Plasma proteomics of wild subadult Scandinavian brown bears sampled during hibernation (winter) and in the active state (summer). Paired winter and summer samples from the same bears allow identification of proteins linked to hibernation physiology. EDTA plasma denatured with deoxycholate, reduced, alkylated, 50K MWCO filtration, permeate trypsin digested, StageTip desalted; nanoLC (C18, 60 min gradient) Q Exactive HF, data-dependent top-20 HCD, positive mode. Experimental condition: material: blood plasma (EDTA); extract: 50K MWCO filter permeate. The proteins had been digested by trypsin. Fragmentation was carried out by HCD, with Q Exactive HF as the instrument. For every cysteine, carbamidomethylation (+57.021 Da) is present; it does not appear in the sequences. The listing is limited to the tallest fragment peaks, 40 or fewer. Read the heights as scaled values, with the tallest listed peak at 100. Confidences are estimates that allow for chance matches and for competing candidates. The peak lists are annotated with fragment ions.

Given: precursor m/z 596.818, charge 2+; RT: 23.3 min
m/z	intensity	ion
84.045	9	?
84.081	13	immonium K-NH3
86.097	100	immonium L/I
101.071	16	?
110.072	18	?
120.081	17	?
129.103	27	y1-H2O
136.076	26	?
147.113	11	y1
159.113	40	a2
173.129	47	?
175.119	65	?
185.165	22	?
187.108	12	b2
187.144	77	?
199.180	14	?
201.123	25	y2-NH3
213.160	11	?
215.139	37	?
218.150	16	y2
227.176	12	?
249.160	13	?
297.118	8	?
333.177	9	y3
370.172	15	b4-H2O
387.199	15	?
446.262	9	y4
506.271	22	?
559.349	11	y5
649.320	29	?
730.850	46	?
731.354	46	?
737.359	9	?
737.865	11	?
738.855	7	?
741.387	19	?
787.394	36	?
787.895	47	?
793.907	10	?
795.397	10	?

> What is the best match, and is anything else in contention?
#1 SVSNM[+15.9949]VIIDAK - almost certain, 99%

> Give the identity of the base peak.
m/z 86.097 represents immonium L/I, namely the immonium ion of leucine or isoleucine.

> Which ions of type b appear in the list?
b2.